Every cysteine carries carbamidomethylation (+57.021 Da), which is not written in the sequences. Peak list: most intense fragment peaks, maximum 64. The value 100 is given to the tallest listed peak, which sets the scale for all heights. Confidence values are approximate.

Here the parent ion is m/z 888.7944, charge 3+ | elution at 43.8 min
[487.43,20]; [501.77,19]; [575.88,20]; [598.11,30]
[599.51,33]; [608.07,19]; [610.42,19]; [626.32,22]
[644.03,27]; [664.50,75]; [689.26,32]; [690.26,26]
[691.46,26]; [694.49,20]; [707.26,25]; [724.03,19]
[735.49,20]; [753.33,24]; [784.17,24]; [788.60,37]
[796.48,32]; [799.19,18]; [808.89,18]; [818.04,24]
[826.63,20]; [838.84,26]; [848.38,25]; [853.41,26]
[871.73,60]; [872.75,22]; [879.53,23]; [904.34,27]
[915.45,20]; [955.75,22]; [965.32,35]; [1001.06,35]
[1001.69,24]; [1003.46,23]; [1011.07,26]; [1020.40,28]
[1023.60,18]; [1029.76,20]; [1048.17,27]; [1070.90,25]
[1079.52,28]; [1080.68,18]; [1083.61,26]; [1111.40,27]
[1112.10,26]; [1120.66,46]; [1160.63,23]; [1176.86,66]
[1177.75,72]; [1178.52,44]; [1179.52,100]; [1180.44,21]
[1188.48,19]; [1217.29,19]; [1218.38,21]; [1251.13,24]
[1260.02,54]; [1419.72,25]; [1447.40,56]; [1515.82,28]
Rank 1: VLVIGSGPIVIGQAAEFDYAGTQACK, probability 90%
Modifications: only the fixed ones; Theoretical neutral mass: 2663.3629 Da; Error: -0.6 ppm; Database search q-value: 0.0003
Peaks accounted for:
- 664.50: y6
- 735.49: y7
- 1160.63: y10
- 808.89: y15^2
- 1120.66: y22^2
- 1176.86: y23^2
- 626.32: b7
- 753.33: b16^2
- 826.63: b17^2
- 965.32: b19^2
- 1001.06: b20^2
- 1029.76: b21^2
- 1179.52: b24^2
- 1260.02: b25^2
- 644.03: b14-18^2
- 1020.40: y19^2 or b21-18^2

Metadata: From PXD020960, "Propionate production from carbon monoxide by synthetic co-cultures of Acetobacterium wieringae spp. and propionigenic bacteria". Organisms in this study: Acetobacterium wieringae and Anaerotignum neopropionicum DSM 3847. Sample details: strain: Acetobacterium wieringae strain JM + Anaerotignum neopropionicum DSM 3847; material: cell pellet; treatment: carbon monoxide with 20 mM acetate; medium: basal medium with 1 mM formate, 0.1 g/L yeast extract, 20 mM acetate, CO/N2/CO2 (50:30:20) headspace; time: day 4; extract: SDS lysate, in-gel trypsin digest; fraction: gel slice 1. Proteins were proteolysed with trypsin. Fragmentation: CID; instrument: LTQ Orbitrap. Fragments were measured at unit resolution, so match them within 0.5 m/z.